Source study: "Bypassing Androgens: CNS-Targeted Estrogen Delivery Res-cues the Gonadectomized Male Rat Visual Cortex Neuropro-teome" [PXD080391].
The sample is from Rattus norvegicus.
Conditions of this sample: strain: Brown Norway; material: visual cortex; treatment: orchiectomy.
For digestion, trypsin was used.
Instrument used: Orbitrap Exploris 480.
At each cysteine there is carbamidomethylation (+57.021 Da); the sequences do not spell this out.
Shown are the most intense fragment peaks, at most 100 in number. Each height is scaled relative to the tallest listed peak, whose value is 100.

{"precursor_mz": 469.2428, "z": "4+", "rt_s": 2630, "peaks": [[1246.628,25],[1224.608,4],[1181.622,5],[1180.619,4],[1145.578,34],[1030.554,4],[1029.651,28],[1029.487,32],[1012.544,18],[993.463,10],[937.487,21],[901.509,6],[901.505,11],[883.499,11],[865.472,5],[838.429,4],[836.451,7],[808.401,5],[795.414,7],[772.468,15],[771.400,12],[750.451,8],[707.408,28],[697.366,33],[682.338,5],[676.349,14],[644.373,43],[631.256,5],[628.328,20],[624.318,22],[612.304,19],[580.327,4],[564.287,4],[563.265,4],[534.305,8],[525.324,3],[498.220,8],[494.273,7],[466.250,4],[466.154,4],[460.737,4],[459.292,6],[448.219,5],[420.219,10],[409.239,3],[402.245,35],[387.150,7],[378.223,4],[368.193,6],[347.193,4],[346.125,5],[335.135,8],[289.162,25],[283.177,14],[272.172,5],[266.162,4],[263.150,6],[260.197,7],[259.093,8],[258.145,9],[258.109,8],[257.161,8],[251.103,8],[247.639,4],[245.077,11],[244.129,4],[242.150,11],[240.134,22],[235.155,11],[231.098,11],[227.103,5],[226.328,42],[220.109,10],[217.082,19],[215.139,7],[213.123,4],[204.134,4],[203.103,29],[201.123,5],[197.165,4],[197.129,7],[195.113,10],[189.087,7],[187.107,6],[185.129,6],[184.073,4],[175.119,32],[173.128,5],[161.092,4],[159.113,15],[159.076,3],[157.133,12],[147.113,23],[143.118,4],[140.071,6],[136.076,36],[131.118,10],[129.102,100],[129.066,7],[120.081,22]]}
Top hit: KQEELTDEEKEIINR [secure]
Mods: none | Molecular formula: C78H132N22O31 | Share of listed intensity explained: 29% | Source protein: Rabphilin-3A (Rph3a, P47709) | Measured neutral mass: 1872.942 Da
Labelled peaks:
120.081 → b2-H2O²⁺
175.119 → y1
240.134 → b2-NH3
257.161 → b2
289.162 → y2
346.125 → internal-TDE
368.193 → b3-H2O
378.223 → y6-NH3²⁺
387.150 → internal-QEE
402.245 → y3
498.220 → b4-NH3
564.287 → y9-H2O²⁺
628.328 → b5
644.373 → y5
772.468 → y6
883.499 → y7-H2O
901.509 → y7
1012.544 → y8-H2O
1030.554 → y8
1145.578 → y9
1246.628 → y10